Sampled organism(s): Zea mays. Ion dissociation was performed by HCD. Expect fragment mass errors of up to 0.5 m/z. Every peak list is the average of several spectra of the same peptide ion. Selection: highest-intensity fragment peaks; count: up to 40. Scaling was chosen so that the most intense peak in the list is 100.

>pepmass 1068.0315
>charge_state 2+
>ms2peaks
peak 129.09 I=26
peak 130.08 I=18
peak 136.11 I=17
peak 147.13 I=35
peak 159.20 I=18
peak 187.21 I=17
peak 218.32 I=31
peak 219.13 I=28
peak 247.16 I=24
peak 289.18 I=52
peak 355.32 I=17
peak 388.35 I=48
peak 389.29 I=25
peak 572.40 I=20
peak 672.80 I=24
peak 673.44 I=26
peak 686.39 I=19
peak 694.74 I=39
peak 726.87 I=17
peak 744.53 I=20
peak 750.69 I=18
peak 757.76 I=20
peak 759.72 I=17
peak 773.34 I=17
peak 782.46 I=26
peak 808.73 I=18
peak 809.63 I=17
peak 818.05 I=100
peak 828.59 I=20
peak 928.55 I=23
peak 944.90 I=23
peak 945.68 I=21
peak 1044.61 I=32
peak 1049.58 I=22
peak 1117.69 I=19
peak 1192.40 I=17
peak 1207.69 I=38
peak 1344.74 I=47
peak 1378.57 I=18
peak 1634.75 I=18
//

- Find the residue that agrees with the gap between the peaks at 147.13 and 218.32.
  That is a gap of 71.19, so it matches alanine (A) (residue mass 71.04).

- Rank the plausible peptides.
  FVSWDGVHYTDAANALVAAK, probability 0.99

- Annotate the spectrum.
  y1 = 147.13 | y2 = 218.32 | y3 = 289.18 | y4 = 388.35 | y6 = 572.40 | y7 = 686.39 | y9 = 828.59 | y11 = 1044.61 | y12 = 1207.69 | y13 = 1344.74 | y13²⁺ = 672.80 | y16²⁺ = 808.73 | y18²⁺ = 944.90 | b2 = 247.16 | b8 = 928.55 | b12 = 1378.57 | b14²⁺ = 782.46 | b15 = 1634.75 | b15²⁺ = 818.05 | y1-H2O = 129.09 | b7-H2O = 773.34 | imm Y = 136.11 | imm W = 159.20

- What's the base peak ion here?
  The peak at m/z 818.05 belongs to b15²⁺, i.e. the first 15 residues (FVSWDGVHYTDAANA), charge 2+.